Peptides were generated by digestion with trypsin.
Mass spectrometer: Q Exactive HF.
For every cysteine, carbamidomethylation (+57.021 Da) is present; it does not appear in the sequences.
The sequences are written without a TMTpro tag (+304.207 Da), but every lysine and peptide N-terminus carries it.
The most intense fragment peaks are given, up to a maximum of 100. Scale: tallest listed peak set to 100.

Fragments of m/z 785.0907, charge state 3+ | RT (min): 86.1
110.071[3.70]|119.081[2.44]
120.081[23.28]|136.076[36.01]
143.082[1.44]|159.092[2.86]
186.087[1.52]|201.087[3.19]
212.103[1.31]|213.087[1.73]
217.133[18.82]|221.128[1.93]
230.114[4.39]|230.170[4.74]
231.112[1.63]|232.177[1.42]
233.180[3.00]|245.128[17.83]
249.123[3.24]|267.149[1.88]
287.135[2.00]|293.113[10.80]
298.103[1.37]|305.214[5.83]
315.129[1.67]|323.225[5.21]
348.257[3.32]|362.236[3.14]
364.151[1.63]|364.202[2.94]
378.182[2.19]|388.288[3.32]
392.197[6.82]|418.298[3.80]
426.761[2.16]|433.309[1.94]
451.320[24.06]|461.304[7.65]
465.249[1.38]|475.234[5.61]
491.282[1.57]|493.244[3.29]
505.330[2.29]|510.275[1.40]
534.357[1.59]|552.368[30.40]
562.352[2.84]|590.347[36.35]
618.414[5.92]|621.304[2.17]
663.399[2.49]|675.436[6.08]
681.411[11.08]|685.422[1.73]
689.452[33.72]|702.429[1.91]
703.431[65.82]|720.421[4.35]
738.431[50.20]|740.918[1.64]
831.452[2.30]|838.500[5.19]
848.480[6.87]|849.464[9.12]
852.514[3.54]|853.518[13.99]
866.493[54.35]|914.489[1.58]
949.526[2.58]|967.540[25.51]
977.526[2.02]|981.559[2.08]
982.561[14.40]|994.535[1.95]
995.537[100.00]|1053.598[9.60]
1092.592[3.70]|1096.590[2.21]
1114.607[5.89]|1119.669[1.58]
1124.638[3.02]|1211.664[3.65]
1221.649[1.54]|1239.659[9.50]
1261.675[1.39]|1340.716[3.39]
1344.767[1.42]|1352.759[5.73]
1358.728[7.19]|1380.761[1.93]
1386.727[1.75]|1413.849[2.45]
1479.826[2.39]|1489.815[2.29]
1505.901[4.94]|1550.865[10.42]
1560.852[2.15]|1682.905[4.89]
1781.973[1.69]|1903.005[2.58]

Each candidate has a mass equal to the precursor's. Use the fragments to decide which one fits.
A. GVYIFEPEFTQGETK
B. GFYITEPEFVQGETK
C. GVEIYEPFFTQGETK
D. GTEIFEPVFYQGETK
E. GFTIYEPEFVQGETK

The answer is GVEIYEPFFTQGETK, option C. Series b and y, matched ions: 12 for A, 6 for B, 17 for C, 6 for D and 6 for E.

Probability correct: 0.99
Explained peaks: immonium F = 120.081, immonium Y = 136.076, int. QG = 186.087, int. TQ-H2O = 212.103, int. PF-CO = 217.133, int. FT-CO = 221.128, int. TQ = 230.114, int. FT-H2O = 231.112, int. PF = 245.128, int. FT = 249.123, int. TQG = 287.135, int. YE = 293.113, whole tag = 305.214, int. QGE = 315.129, b1 = 362.236, int. PFF = 392.197, a2 = 433.309, y1 = 451.320, b2 = 461.304, int. PFFT = 493.244, y2-H2O = 534.357, y2 = 552.368, a3 = 562.352, b3 = 590.347, int. PFFTQ = 621.304, y3-H2O = 663.399, a4 = 675.436, y3 = 681.411, b4-H2O = 685.422, b4 = 703.431, y4-H2O = 720.421, y4 = 738.431, a5 = 838.500, b5-H2O = 848.480, y5-NH3 = 849.464, b5 = 866.493, y6-H2O = 949.526, y6 = 967.540, b6-H2O = 977.526, b6 = 995.537, b7 = 1092.592, y7-H2O = 1096.590, y7 = 1114.607, a8 = 1211.664, b8-H2O = 1221.649, b8 = 1239.659, y8 = 1261.675, y9-H2O = 1340.716, y9 = 1358.728, b9 = 1386.727